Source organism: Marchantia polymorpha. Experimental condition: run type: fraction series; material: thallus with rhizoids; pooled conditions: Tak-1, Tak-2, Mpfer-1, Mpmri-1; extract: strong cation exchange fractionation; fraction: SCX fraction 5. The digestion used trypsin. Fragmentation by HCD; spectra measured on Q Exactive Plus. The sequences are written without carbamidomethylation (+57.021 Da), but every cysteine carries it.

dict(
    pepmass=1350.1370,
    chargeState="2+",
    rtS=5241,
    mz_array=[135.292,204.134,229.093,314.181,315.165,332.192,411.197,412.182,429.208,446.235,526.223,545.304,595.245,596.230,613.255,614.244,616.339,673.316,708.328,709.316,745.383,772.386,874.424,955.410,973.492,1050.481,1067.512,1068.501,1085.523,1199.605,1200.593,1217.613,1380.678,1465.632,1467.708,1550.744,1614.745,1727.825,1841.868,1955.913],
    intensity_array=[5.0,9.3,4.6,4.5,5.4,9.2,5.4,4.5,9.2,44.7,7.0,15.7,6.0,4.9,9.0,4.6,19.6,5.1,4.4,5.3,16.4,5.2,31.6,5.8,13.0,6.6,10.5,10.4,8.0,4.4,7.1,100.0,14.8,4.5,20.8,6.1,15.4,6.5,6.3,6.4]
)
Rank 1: ESVNNSLNNLM(ox)SYPFVEEAVNQGK 99%
Modifications: oxidation on M11
Molecular formula: C115H179N31O42S
Calculated mass: 2698.2545 Da
Mass error: +1.8 ppm
Share of listed intensity explained: 91%
Backbone bonds with an ion: 15 of 23
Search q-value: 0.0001
Residues the ladder does not order: E1-L7, P14-F15, G23-K24
Explained peaks: 1217.61 (y11), 446.24 (y4), 874.42 (y8), 1467.71 (y13), 616.34 (y6), 745.38 (y7), 545.30 (y5), 1614.75 (y14), 1380.68 (y12), 973.49 (y9), 1067.51 (b10-H2O), 1068.50 (b10-NH3), 204.13 (y2), 332.19 (y3), 429.21 (y4-NH3), 613.26 (b6-H2O), 1085.52 (b10), 1200.59 (y11-NH3), 526.22 (b5-H2O), 1727.83 (y15), 1955.91 (y17), 1841.87 (y16), 1550.74 (y14-CH4SO), 955.41 (b9-NH3), 315.17 (y3-NH3), 673.32 (int PFVEEA), 229.09 (int NN), 614.24 (b6-NH3), 314.18 (y3-H2O), 412.18 (b4-H2O), 1465.63 (b13-NH3), 1199.61 (y11-H2O)